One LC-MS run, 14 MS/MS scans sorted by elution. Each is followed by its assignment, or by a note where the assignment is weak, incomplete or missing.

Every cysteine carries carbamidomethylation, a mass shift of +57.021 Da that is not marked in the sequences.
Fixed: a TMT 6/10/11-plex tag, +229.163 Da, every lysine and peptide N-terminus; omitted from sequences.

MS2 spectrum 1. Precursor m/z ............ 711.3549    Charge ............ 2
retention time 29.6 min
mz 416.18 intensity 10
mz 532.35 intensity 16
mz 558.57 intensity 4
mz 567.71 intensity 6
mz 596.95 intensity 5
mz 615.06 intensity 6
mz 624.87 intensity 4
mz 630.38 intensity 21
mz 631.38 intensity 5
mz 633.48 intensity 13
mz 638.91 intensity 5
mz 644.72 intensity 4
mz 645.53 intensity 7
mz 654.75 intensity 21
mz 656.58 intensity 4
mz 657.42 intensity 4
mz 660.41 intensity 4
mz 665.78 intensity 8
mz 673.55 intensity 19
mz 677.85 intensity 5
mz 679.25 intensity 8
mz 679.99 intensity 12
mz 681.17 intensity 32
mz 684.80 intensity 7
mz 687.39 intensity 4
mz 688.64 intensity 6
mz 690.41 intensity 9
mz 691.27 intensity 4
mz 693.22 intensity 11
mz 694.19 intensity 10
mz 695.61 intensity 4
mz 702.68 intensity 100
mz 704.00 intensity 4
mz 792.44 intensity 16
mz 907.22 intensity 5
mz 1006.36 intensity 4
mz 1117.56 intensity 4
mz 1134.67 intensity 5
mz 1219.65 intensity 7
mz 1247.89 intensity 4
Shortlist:
1) ERDSCEQIR: 80%
Precursor neutral mass: 1420.695 Da
Peak labels: 702.68 = precursor-H2O 2+ | 630.38 = b3 | 532.35 = y8 2+ | 792.44 = y6 | 416.18 = y3 | 1219.65 = a8 | 907.22 = y7 | 631.38 = b3 iso1 | 1134.67 = b7 | 1117.56 = b7-NH3 | 1006.36 = b6 | 687.39 = y5-H2O

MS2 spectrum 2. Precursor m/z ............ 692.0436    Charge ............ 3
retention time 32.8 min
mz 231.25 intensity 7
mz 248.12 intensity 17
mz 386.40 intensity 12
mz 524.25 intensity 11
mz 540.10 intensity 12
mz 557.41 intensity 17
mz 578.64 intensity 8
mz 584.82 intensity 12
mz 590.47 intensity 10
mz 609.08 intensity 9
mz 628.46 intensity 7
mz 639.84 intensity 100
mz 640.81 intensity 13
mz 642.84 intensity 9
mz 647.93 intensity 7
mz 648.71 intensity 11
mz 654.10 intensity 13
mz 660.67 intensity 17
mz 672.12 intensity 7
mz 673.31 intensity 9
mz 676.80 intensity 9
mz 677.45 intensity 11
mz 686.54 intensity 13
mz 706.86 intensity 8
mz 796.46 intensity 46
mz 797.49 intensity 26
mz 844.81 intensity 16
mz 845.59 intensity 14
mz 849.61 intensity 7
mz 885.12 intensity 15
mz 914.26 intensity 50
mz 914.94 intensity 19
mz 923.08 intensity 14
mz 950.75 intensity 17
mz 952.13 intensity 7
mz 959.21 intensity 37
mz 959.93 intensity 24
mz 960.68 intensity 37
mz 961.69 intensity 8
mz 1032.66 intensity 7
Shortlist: none found
Precursor neutral mass: 2073.109 Da

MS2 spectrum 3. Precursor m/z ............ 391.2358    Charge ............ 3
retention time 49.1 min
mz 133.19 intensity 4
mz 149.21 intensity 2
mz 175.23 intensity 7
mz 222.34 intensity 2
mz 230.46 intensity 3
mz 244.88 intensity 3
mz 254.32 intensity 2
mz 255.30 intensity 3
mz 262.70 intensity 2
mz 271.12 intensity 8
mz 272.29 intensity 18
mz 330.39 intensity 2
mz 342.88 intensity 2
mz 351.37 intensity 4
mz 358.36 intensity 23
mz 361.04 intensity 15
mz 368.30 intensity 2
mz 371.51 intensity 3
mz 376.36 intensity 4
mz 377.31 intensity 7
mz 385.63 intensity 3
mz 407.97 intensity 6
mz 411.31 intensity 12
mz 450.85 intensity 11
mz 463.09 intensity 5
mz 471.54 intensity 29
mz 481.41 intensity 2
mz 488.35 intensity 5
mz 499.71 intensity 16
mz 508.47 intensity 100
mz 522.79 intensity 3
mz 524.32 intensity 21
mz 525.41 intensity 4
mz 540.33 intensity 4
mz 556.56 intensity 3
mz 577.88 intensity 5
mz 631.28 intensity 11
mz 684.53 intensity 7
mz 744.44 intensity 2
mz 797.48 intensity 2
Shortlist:
1) QLCIRPR: 95%
Explained intensity: 38%; Precursor neutral mass: 1170.686 Da
Peak labels: 471.54 = b2 | 358.36 = b1 | 272.29 = y2 | 499.71 = b6 2+ | 411.31 = y3-NH3 | 450.85 = b5 2+ | 271.12 = y4 2+ | 175.23 = y1 | 407.97 = y6 2+ | 351.37 = y5 2+ | 255.30 = y2-NH3 | 254.32 = y2-H2O | 744.44 = b4

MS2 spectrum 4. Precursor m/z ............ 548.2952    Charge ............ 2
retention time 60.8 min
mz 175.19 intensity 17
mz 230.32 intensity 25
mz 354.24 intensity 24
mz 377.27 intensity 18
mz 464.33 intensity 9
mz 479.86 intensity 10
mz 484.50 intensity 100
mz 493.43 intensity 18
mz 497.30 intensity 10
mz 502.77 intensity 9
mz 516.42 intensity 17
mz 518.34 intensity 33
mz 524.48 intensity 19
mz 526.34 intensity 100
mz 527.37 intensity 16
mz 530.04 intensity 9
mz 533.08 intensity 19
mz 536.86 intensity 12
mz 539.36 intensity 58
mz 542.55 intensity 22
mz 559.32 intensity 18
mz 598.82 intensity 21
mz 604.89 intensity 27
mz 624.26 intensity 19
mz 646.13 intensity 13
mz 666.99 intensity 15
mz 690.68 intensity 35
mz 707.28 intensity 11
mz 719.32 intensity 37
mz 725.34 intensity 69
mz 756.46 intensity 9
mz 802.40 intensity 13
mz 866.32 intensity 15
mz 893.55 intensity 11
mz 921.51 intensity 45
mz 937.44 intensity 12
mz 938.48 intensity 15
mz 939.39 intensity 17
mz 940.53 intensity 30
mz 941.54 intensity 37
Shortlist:
1) FSCTPVR: 70%
Precursor neutral mass: 1094.576 Da
Peak labels: 725.34 = b4 | 539.36 = precursor-H2O 2+ | 921.51 = b6 | 719.32 = y6 | 354.24 = y3-NH3 | 624.26 = b3 | 377.27 = b1 | 175.19 = y1 | 707.28 = b4-H2O | 464.33 = b2

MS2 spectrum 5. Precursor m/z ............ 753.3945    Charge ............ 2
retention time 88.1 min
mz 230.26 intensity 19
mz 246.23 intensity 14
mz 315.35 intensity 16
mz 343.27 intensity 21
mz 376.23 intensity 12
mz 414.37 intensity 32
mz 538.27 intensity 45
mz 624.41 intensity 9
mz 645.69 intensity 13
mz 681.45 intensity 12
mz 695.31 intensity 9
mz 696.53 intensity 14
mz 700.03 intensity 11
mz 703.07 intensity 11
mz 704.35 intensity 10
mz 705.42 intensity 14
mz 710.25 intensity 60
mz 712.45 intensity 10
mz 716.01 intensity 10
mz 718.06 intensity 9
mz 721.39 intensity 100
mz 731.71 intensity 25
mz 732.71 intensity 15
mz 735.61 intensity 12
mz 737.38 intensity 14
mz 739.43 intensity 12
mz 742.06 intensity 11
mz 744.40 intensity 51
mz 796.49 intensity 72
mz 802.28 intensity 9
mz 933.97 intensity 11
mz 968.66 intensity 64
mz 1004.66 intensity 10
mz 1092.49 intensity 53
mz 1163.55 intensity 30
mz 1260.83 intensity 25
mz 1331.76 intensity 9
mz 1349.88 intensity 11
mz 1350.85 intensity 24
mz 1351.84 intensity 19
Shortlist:
1) LAPIGDGDYEAR: 99%
Explained intensity: 53%; Precursor neutral mass: 1504.774 Da
Peak labels: 796.49 = b6 | 968.66 = b8 | 710.25 = y6 | 1092.49 = y10 | 744.40 = precursor-H2O 2+ | 538.27 = y4 | 414.37 = b2 | 1163.55 = y11 | 343.27 = b1 | 315.35 = a1 | 246.23 = y2 | 681.45 = b5 | 624.41 = b4 | 1331.76 = b11

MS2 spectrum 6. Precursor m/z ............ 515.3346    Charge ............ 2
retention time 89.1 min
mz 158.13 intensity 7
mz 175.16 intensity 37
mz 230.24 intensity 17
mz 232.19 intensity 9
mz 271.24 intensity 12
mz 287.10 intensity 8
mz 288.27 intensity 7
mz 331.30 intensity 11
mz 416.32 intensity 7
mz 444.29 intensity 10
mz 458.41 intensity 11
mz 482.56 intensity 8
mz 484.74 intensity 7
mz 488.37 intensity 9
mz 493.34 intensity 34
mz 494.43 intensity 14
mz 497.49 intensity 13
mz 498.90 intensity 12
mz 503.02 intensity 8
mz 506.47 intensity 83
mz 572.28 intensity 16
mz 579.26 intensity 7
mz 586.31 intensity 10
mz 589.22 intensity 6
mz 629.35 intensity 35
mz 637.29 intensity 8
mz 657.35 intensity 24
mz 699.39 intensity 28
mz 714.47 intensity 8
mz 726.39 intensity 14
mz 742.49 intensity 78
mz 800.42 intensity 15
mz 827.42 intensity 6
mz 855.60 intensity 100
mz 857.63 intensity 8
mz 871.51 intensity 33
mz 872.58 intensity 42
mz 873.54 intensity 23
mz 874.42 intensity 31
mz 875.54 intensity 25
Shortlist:
1) TLQGLLR: 95%
Explained intensity: 55%; Precursor neutral mass: 1028.655 Da
Peak labels: 855.60 = b6 | 506.47 = precursor-H2O 2+ | 742.49 = b5 | 175.16 = y1 | 629.35 = b4 | 699.39 = y6 | 572.28 = b3 | 271.24 = y2-NH3 | 331.30 = b1 | 458.41 = y4 | 444.29 = b2 | 586.31 = y5 | 714.47 = a5 | 416.32 = a2 | 158.13 = y1-NH3 | 827.42 = a6

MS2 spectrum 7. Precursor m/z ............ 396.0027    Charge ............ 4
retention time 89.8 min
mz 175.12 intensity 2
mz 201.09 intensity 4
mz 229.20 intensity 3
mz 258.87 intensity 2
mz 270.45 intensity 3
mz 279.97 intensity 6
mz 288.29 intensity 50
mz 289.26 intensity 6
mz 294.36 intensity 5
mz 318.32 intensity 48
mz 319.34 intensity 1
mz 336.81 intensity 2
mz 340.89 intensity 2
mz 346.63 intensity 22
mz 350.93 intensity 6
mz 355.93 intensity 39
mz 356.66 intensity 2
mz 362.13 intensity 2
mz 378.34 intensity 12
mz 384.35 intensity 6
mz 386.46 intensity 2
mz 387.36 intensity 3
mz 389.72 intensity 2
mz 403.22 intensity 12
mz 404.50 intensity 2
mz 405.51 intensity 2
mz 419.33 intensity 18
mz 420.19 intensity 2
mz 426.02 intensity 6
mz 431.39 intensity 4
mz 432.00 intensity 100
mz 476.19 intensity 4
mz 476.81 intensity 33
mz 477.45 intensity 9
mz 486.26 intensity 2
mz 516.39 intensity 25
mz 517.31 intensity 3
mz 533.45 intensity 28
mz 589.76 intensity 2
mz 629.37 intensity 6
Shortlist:
1) KLHDLLDLR: 98%
Explained intensity: 76%; Precursor neutral mass: 1579.982 Da
Peak labels: 432.00 = b7 3+ | 288.29 = y2 | 318.32 = b4 3+ | 355.93 = b5 3+ | 476.81 = b4 2+ | 533.45 = b5 2+ | 516.39 = y4 | 419.33 = b3 2+ | 403.22 = y3 | 350.93 = b2 2+ | 629.37 = y5 | 517.31 = y4 iso1 | 175.12 = y1

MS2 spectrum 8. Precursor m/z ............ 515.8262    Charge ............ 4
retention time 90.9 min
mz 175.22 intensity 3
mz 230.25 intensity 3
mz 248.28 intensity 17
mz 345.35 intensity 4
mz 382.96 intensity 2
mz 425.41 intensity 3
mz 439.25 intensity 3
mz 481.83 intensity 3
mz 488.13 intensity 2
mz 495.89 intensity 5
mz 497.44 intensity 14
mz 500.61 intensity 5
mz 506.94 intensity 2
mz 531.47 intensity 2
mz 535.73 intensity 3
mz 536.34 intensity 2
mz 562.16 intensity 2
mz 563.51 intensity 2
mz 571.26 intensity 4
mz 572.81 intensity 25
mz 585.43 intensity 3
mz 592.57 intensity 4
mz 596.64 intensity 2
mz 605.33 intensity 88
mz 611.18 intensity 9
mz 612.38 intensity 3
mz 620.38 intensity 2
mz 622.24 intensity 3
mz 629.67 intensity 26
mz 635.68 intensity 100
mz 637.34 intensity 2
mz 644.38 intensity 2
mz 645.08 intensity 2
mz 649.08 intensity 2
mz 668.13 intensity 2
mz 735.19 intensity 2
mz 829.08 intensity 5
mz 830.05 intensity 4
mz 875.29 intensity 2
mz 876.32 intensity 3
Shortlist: no confident match
Precursor neutral mass: 2059.276 Da

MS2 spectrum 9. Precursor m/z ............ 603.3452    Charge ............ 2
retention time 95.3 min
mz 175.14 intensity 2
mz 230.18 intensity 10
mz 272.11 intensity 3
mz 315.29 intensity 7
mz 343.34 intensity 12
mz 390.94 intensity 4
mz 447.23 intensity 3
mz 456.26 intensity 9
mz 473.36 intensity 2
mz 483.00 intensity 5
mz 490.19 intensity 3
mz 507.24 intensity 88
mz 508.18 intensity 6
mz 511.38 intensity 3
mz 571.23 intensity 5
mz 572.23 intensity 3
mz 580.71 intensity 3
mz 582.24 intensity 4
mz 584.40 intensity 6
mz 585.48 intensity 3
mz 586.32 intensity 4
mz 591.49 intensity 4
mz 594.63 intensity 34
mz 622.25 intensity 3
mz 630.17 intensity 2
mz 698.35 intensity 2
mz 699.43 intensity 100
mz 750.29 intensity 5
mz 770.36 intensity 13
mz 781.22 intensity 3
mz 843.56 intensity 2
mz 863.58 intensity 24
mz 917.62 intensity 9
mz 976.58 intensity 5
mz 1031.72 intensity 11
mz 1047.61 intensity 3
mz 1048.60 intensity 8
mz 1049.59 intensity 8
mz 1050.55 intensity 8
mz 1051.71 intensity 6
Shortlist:
1) ILQDAFNR: 98%
Explained intensity: 77%; Precursor neutral mass: 1204.676 Da
Peak labels: 699.43 = b4 | 507.24 = y4 | 594.63 = precursor-H2O 2+ | 863.58 = y7 | 770.36 = b5 | 343.34 = b1 | 1031.72 = b7 | 917.62 = b6 | 456.26 = b2 | 315.29 = a1 | 584.40 = b3 | 508.18 = y4 iso1 | 750.29 = y6 | 490.19 = y4-NH3 | 622.25 = y5 | 272.11 = y2-NH3 | 175.14 = y1

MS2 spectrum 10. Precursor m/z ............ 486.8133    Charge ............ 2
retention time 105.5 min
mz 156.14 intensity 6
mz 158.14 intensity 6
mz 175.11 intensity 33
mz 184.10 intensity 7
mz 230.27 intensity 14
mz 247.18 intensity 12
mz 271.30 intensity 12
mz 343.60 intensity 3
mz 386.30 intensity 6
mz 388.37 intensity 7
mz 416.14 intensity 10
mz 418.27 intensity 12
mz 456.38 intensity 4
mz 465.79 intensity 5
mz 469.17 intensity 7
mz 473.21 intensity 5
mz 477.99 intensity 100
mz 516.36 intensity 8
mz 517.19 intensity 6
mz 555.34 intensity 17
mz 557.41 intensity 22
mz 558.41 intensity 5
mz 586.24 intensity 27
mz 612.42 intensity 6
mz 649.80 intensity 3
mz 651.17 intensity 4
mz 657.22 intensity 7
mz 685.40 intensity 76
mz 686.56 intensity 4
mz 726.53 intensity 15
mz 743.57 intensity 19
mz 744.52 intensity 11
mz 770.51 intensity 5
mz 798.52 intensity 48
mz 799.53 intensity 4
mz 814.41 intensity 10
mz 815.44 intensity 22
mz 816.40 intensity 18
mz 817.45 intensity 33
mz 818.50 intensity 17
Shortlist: no confident match
Precursor neutral mass: 971.612 Da

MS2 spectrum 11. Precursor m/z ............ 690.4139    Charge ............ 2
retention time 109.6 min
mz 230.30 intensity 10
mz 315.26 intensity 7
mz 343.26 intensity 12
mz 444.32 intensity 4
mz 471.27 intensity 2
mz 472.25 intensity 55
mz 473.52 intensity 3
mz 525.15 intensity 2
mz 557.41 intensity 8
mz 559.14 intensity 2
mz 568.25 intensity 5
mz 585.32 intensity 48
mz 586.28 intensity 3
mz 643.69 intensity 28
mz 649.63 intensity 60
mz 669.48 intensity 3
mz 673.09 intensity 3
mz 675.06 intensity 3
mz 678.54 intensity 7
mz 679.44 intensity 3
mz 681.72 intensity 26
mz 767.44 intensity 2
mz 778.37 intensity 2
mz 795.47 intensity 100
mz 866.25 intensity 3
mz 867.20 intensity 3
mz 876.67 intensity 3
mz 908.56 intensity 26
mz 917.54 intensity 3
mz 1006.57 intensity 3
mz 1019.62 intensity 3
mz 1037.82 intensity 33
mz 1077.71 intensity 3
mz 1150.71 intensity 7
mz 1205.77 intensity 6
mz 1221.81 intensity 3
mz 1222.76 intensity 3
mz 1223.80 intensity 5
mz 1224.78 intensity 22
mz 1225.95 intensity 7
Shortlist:
1) IEIPLPNAGAR: 95%
Explained intensity: 65%; Precursor neutral mass: 1378.813 Da
Peak labels: 795.47 = y8 | 472.25 = b2 | 585.32 = y6 | 1037.82 = y10 | 908.56 = y9 | 681.72 = precursor-H2O 2+ | 343.26 = b1 | 557.41 = a3 | 315.26 = a1 | 1205.77 = b10 | 568.25 = y6-NH3 | 444.32 = a2 | 586.28 = y6 iso1 | 1019.62 = y10-H2O | 1006.57 = b7 | 1077.71 = b8 | 471.27 = y5-NH3 | 778.37 = y8-NH3 | 767.44 = a5

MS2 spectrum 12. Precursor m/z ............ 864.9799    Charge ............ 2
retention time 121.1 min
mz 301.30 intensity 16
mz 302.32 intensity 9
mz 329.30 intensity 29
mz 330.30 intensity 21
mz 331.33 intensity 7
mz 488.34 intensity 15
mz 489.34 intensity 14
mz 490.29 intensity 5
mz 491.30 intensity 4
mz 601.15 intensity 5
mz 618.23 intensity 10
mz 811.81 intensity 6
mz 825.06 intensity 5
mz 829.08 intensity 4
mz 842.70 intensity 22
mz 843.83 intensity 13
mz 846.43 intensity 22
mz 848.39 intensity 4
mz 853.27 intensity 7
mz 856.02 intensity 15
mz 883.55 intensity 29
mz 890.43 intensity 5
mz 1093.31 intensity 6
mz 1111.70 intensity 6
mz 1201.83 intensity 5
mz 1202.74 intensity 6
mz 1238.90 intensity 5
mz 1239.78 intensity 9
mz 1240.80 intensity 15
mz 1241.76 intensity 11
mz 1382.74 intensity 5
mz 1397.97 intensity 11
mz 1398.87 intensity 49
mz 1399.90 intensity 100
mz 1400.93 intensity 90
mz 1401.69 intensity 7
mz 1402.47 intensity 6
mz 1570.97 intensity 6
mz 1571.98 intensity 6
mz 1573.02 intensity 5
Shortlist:
1) LCDLDPAVQVTLR: 35%
Precursor neutral mass: 1727.945 Da
Peak labels: 883.55 = y8 | 846.43 = b5 | 488.34 = y4 | 856.02 = precursor-H2O 2+ | 618.23 = b3 | 1111.70 = y10

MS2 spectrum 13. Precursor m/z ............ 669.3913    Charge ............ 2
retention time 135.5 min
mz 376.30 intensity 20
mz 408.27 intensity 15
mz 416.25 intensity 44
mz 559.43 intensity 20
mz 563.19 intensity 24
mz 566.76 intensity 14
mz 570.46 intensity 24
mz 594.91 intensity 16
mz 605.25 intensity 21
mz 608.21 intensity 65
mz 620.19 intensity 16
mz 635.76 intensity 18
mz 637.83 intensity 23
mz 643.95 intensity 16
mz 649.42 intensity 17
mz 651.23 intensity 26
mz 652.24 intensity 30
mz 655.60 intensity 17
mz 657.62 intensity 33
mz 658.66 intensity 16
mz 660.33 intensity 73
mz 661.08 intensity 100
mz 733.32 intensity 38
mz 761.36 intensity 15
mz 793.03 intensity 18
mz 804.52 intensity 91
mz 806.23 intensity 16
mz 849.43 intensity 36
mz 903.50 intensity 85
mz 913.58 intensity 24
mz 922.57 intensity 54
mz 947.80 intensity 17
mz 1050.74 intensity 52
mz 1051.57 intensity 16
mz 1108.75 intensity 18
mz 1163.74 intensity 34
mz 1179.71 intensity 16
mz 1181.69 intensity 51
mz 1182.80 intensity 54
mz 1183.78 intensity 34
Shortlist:
1) GEFGLAVFLR: 98%
Explained intensity: 40%; Precursor neutral mass: 1336.768 Da
Peak labels: 804.52 = b6 | 903.50 = b7 | 660.33 = precursor-H2O 2+ | 922.57 = y8 | 1050.74 = b8 | 416.25 = b2 | 733.32 = b5 | 1163.74 = b9 | 563.19 = b3 | 605.25 = y5 | 620.19 = b4

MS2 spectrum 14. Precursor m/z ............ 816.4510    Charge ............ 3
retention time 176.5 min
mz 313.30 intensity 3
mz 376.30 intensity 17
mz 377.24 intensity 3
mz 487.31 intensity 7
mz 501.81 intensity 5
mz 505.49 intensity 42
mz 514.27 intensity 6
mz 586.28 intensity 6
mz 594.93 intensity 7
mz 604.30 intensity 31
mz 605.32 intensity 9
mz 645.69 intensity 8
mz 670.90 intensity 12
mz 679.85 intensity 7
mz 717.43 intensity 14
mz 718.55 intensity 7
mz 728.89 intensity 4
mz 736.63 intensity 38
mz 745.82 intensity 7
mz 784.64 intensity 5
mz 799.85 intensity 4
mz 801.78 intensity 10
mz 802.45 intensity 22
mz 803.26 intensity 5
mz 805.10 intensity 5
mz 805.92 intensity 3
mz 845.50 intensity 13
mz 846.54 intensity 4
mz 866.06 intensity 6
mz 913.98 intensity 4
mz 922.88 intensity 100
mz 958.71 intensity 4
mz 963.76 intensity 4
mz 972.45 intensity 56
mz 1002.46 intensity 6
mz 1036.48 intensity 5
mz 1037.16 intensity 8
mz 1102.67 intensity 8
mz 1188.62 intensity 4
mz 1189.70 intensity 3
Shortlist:
1) NPNDFNAWTSLIQLVEK: 99%
Explained intensity: 78%; Precursor neutral mass: 2446.331 Da
Peak labels: 922.88 = b14 2+ | 972.45 = b15 2+ | 505.49 = y2 | 736.63 = b11-H2O 2+ | 604.30 = y3 | 376.30 = y1 | 717.43 = y4 | 845.50 = y5 | 801.78 = b12 2+ | 605.32 = y3 iso1 | 645.69 = b9 2+ | 594.93 = b8 2+ | 487.31 = y2-H2O | 679.85 = b10-H2O 2+ | 718.55 = y4 iso1 | 1002.46 = b7 | 866.06 = b13 2+ | 1036.48 = b16 2+ | 1188.62 = b8 | 958.71 = y6 | 846.54 = y5 iso1 | 377.24 = y1 iso1 | 1189.70 = b8 iso1

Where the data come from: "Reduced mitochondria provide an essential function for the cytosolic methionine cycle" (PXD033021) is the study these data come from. The biological material was derived from Paratrimastix pyriformis. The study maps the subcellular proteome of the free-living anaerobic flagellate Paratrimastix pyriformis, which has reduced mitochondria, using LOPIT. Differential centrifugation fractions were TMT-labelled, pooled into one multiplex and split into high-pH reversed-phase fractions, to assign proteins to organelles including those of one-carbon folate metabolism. Experimental condition: material: cells; tmt channels: differential centrifugation subcellular fractions (LOPIT). For digestion, trypsin was used. The instrument was Orbitrap Fusion, and the fragmentation method was CID. Fragment masses are of low resolution, good to about 0.5 m/z.